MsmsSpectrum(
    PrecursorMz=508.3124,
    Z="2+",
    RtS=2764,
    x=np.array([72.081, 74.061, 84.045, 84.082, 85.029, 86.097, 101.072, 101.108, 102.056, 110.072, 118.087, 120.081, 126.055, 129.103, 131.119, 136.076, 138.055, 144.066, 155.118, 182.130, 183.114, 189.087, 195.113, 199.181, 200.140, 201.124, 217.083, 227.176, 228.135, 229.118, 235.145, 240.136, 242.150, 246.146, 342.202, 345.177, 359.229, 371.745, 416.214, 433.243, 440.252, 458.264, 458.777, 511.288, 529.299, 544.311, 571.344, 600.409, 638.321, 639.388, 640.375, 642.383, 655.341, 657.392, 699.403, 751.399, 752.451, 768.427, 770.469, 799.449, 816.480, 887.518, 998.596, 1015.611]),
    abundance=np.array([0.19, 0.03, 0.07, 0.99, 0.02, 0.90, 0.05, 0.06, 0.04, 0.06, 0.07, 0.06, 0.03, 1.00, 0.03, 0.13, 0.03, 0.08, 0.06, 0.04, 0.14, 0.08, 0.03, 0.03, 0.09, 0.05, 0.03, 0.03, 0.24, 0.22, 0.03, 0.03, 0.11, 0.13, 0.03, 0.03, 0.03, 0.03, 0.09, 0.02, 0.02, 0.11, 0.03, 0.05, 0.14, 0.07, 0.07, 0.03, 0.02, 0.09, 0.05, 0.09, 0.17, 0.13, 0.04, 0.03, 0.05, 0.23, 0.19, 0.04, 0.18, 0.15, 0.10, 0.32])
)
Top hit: KASEKILQV
Probability correct: 0.99
Mods: none | Formula: C45H82N12O14 | Organism: Homo sapiens | Precursor neutral mass: 1014.610 Da | Residues the ladder does not order: S3-E4
Marked peaks:
72.081	imm(V)
84.045	imm(E-H2O)
84.082	imm(K-NH3)
86.097	imm(L/I)
101.072	imm(Q)
101.108	a1
102.056	imm(E)
118.087	y1
182.130	b2-H2O
183.114	b2-NH3
200.140	b2
228.135	y2-H2O
229.118	y2-NH3
246.146	y2
342.202	y3-NH3
345.177	int. SEK
359.229	y3
416.214	b4
458.264	int. SEKI
544.311	b5
600.409	y5
639.388	b6-H2O
640.375	b6-NH3
657.392	b6
770.469	b7
799.449	y7-NH3
816.480	y7
887.518	y8
1015.611	prec

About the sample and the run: Sample species: Homo sapiens. Recorded for this sample: extract: MHC class I immunoprecipitated peptides. Measurement was carried out with no protease digestion. Mass spectrometer: orbitrap.